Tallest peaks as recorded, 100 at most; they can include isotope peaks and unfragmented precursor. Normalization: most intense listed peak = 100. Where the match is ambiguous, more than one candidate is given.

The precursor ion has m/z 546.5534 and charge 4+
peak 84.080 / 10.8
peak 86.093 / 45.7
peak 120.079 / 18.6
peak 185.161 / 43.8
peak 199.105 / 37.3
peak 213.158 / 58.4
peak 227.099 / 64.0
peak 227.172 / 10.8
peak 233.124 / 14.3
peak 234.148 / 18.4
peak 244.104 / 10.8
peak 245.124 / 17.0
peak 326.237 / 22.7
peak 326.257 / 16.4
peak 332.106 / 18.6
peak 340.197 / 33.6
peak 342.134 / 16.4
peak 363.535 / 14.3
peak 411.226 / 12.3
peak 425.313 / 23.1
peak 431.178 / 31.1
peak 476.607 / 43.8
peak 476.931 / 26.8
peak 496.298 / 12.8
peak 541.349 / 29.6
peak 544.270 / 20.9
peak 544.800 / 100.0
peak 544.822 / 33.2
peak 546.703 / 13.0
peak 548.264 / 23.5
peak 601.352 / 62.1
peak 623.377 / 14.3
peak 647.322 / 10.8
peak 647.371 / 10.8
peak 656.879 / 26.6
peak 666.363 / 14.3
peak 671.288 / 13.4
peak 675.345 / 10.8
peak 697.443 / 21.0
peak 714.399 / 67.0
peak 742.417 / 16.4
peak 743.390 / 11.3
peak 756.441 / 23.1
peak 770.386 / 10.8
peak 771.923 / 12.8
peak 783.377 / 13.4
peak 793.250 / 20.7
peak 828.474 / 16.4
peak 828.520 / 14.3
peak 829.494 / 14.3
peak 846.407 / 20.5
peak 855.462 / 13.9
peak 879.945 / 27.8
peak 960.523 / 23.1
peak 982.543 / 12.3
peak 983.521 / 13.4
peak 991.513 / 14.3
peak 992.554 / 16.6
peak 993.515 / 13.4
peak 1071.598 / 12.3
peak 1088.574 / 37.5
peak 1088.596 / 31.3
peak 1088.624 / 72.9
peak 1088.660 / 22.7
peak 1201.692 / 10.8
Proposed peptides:
- VLIVSEDPELPYMRPPLSK, 99%
PTMs: none | Monoisotopic mass: 2182.1708 Da | Explained intensity: 39% | Backbone bonds with an ion: 9 of 18 | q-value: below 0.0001 | From protein: Apoptosis-inducing factor 1, mitochondrial (AIFM1, O95831) | Protein's organism: Homo sapiens | Precursor neutral mass: 2182.184 Da | Order taken from the database: V1-L2, S5-D7, P8-E9, P11-Y12, R14-L17, S18-K19
Peak annotations:
- y2+, 234.148
- y6+, 697.443
- y7+, 828.474
- y9+, 1088.596
- y9++, 544.800
- y9+++, 363.535
- y10+, 1201.692
- y10++, 601.352
- y12++, 714.399
- y12+++, 476.607
- y15++, 879.945
- b2+, 213.158
- b3+, 326.237
- b4+, 425.313
- b6-H2O+, 623.377
- int EDP, 342.134
- int VSED, 431.178
- int PYMR, 548.264
- imm(K-NH3), 84.080

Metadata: The sample under study is from Homo sapiens. Experimental condition: strain: 414C2 induced pluripotent stem cell line; material: cells. Protein cleavage by trypsin. Note that the instrument was TripleTOF 5600.